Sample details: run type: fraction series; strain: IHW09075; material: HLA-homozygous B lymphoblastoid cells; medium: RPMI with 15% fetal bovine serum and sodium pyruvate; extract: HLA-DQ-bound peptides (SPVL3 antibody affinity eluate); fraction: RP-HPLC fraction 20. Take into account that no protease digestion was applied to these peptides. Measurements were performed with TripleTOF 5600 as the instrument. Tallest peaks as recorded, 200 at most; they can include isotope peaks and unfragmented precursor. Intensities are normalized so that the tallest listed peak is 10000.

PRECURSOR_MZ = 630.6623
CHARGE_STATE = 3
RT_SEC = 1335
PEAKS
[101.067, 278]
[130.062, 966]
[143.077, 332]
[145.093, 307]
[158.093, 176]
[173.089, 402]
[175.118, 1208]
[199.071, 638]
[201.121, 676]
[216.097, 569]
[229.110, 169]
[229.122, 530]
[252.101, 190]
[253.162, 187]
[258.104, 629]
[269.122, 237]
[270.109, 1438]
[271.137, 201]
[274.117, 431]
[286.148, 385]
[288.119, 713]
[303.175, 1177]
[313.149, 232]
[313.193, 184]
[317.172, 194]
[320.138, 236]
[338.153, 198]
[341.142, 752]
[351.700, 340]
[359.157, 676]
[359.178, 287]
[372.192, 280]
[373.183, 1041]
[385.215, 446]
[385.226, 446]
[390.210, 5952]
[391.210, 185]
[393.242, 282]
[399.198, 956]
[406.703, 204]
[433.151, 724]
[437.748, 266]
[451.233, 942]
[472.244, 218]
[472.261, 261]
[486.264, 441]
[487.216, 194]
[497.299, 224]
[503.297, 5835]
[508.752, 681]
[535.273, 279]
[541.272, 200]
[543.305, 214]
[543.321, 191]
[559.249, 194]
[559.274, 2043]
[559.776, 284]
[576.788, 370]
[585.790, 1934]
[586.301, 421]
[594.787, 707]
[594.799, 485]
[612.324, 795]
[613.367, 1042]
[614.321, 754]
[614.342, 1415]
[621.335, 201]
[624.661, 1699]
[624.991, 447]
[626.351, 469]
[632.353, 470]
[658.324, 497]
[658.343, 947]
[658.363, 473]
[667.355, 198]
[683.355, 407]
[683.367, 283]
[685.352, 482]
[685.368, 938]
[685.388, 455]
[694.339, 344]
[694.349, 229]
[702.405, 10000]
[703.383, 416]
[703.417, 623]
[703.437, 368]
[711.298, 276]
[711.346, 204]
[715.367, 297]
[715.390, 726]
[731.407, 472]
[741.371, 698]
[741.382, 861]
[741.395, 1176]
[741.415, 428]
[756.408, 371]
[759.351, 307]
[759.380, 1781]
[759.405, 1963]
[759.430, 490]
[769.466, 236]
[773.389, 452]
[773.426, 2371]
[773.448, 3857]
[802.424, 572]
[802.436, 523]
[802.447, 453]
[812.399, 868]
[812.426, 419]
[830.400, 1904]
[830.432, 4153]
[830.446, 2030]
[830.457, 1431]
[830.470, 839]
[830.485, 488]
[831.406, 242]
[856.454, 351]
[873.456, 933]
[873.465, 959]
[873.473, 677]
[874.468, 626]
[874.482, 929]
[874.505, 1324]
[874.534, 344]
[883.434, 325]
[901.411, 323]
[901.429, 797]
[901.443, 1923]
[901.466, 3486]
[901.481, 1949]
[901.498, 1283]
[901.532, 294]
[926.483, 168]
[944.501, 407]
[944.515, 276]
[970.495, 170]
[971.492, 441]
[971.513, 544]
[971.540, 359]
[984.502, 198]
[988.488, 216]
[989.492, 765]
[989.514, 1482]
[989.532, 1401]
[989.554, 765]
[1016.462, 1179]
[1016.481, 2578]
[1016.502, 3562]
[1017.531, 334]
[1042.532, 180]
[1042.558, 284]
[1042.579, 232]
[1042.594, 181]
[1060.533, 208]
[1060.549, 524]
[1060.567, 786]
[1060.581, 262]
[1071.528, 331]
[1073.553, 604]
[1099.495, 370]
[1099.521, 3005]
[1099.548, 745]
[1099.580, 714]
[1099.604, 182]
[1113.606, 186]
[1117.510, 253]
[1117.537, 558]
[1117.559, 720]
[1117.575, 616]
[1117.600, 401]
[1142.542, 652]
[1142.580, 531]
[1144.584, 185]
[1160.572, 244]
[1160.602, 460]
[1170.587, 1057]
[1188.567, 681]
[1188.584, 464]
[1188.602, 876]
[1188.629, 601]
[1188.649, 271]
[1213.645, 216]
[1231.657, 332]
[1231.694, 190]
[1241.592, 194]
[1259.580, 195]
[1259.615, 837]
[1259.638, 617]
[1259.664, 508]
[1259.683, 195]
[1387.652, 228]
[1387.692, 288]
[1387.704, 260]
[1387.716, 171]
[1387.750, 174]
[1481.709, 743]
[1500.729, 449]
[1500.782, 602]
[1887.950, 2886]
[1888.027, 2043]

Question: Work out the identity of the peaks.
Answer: y1-NH3+ = 158.09 | y1+ = 175.12 | a2+ = 201.12 | b2+ = 229.12 | int(AAD) = 258.10 | int(ADT-H2O) = 270.11 | int(AAQ) = 271.14 | int(ADT) = 288.12 | int(AQI) = 313.19 | int(TAAD) = 359.16 | int(WTA) = 359.18 | int(TAAQ) = 372.19 | b3+ = 385.22 | b7-H2O++ = 406.70 | y8++ = 437.75 | b8++ = 451.23 | b4+ = 472.24 | y9-H2O++ = 486.26 | b9++ = 508.75 | int(LRSW) = 543.31 | b10++ = 559.27 | b10++ isotope = 559.78 | b11-H2O++ = 585.79 | b11-H2O++ isotope = 586.30 | b11++ = 594.79 | y5-H2O+ = 613.37 | y5-NH3+ = 614.34 | prec-H2O+++ = 624.66 | prec-H2O+++ isotope = 624.99 | b5+ = 658.32 | b13-H2O++ = 685.35 | y6-NH3+ = 685.39 | b13++ = 694.34 | y6+ = 702.41 | y6+ isotope = 703.42 | b6-H2O+ = 741.37 | y7-NH3+ = 756.41 | b6+ = 759.38 | y7+ = 773.45 | a7+ = 802.42 | b7-H2O+ = 812.40 | b7+ = 830.40 | a8+ = 873.46 | a8+ isotope = 874.47 | y8+ = 874.51 | b8-H2O+ = 883.43 | b8+ = 901.44 | y9-H2O+ = 971.51 | a9+ = 988.49 | y9+ = 989.53 | b9+ = 1016.48 | y10-H2O+ = 1042.56 | y10+ = 1060.57 | b10-H2O+ = 1099.52 | y11-H2O+ = 1113.61 | b10+ = 1117.54 | a11+ = 1160.57 | b11-H2O+ = 1170.59 | b11+ = 1188.57 | b12-H2O+ = 1241.59 | b12+ = 1259.62 | b13+ = 1387.65 | b14+ = 1500.78

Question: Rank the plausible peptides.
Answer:
- DLRSWTAADTAAQISKR: 90%